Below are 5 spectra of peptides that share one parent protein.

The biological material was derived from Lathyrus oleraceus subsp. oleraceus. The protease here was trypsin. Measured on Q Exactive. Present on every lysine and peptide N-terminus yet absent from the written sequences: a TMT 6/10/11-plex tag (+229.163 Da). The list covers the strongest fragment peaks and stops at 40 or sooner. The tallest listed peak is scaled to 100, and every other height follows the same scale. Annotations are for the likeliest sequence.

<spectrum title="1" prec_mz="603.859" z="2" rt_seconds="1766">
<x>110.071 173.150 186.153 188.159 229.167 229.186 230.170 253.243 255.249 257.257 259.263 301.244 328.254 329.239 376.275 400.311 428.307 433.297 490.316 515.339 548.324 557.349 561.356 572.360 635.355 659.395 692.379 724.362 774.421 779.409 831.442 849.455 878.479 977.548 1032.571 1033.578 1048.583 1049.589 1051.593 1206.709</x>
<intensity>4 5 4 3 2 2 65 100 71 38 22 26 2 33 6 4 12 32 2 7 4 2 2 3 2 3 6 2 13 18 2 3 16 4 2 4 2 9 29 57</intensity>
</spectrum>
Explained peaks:
* 376.28 = y1+ +K
* 433.30 = y2+ +G
* 548.32 = y3+ +D
* 635.36 = y4+ +S
* 692.38 = y5+ +G
* 779.41 = y6+ +S
* 878.48 = y7+ +V
* 329.24 = b1+ +V
* 428.31 = b2+ +V
* 515.34 = b3+ +S
* 572.36 = b4+ +G
* 659.40 = b5+ +S
* 774.42 = b6+ +D
* 831.44 = b7+ +G
* 301.24 = a1+
* 400.31 = a2+
* 1206.71 = p+
* 230.17 = tag ion
Ranked matches: {"VVSGSDGK": "99%"}

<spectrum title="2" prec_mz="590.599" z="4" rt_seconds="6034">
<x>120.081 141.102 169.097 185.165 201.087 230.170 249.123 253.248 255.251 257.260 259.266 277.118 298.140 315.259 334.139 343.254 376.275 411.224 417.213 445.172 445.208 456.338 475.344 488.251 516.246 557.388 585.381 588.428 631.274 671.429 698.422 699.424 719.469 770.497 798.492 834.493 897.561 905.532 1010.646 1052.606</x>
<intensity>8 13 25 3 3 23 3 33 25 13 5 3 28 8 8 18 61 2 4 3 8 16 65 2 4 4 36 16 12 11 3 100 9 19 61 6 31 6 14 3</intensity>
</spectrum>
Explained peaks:
* 376.28 = y1+ +K
* 475.34 = y2+ +V
* 588.43 = y3+ +L
* 719.47 = y4+ +M
* 834.49 = y5+ +D
* 905.53 = y6+ +A
* 1052.61 = y7+ +F
* 343.25 = b1+ +I
* 456.34 = b2+ +L
* 585.38 = b3+ +E
* 699.42 = b4+ +N
* 798.49 = b5+ +V
* 897.56 = b6+ +V
* 1010.65 = b7+ +L
* 315.26 = a1+
* 557.39 = a3+
* 671.43 = a4+
* 770.50 = a5+
* 141.10 = int(PA-CO)
* 169.10 = int(PA)
* 201.09 = int(AE)
* 249.12 = int(EF-CO)
* 277.12 = int(EF)
* 298.14 = int(PAE)
* 334.14 = int(FAD)
* 411.22 = int(LPAE)
* 445.21 = int(PAEF)
* 516.25 = int(PAEFA)
* 631.27 = int(PAEFAD)
* 120.08 = imm F
* 230.17 = tag ion
Ranked matches: {"ILENVVLPAEFADMLVK": "99%"}

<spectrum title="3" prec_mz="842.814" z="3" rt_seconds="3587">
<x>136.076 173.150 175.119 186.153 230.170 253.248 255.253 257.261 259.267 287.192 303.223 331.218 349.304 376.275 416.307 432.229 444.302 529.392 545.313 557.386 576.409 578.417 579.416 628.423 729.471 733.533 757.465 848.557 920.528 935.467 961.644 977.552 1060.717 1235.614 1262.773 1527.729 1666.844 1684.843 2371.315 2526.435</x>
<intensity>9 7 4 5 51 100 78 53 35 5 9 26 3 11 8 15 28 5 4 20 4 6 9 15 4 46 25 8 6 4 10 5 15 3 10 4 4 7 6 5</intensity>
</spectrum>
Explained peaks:
* 376.28 = y1+ +K
* 733.53 = y2+ +K
* 848.56 = y3+ +D
* 961.64 = y4+ +L
* 1060.72 = y5+ +V
* 1262.77 = y7+ +SD
* 331.22 = b1+ +T
* 444.30 = b2+ +I
* 557.39 = b3+ +I
* 628.42 = b4+ +A
* 757.47 = b5+ +E
* 920.53 = b6+ +Y
* 977.55 = b7+ +G
* 303.22 = a1+
* 416.31 = a2+
* 529.39 = a3+
* 729.47 = a5+
* 2526.44 = p+
* 136.08 = imm Y
* 230.17 = tag ion
Ranked matches: {"TIIAEYGTADSDVLDKK": "99%"}

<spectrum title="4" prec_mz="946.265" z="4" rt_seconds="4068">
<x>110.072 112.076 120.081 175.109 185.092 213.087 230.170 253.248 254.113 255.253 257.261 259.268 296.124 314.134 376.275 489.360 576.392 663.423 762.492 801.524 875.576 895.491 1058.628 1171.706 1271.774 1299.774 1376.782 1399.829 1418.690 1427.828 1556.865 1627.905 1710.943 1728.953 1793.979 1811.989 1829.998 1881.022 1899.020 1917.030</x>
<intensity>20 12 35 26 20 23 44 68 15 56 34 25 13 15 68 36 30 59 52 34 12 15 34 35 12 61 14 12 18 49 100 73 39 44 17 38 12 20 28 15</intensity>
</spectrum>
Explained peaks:
* 376.28 = y1+ +K
* 489.36 = y2+ +I
* 576.39 = y3+ +S
* 663.42 = y4+ +S
* 762.49 = y5+ +V
* 875.58 = y6+ +I
* 1376.78 = y11+
* 801.52 = b3+ +VKD
* 1058.63 = b5+ +QE
* 1171.71 = b6+ +L
* 1299.77 = b7+ +Q
* 1427.83 = b8+ +Q
* 1556.87 = b9+ +E
* 1627.91 = b10+ +A
* 1728.95 = b11+ +T
* 1830.00 = b12+ +T
* 1917.03 = b13+ +S
* 1710.94 = b11-H2O+
* 1811.99 = b12-H2O+
* 1899.02 = b13-H2O+
* 1271.77 = a7+
* 1399.83 = a8+
* 185.09 = int(SP)
* 213.09 = int(PD)
* 296.12 = int(PDT-H2O)
* 314.13 = int(PDT)
* 120.08 = imm F
* 230.17 = tag ion
Ranked matches: {"VKDQELQQEATTSPSSFAPDTTSIVSSIK": "99%"}

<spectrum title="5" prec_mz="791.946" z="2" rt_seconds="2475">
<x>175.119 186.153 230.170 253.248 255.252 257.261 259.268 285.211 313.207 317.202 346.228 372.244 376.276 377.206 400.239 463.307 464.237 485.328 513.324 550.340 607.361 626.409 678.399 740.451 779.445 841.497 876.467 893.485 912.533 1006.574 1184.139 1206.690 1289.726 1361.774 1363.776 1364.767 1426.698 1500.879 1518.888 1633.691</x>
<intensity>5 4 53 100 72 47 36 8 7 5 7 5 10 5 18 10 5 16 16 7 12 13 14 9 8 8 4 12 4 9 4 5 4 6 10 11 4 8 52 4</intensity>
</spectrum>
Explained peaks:
* 376.28 = y1+ +K
* 463.31 = y2+ +S
* 550.34 = y3+ +S
* 607.36 = y4+ +G
* 678.40 = y5+ +A
* 779.45 = y6+ +T
* 893.49 = y7+ +N
* 1006.57 = y8+ +L
* 1206.69 = y10+ +SI
* 377.21 = b1+ +M(ox)
* 464.24 = b2+ +S
* 876.47 = y7-NH3+
* 400.24 = b2-CH4SO+
* 513.32 = b3-CH4SO+
* 626.41 = b4-CH4SO+
* 740.45 = b5-CH4SO+
* 841.50 = b6-CH4SO+
* 912.53 = b7-CH4SO+
* 230.17 = tag ion
Ranked matches: {"M(ox)SILNTAGSSK": "99%"}

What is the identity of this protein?
Alpha-1,4 glucan phosphorylase (KIW84_011729, A0A9D5BFS4, Pisum sativum).

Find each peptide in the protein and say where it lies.
VKDQELQQEATTSPSSFAPDTTSIVSSIK (74-102), VVSGSDGK (276-283), TIIAEYGTADSDVLDKK (480-496), ILENVVLPAEFADMLVK (502-518), MSILNTAGSSK (962-972).

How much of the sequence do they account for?
8% of the sequence (82 out of 995 residues).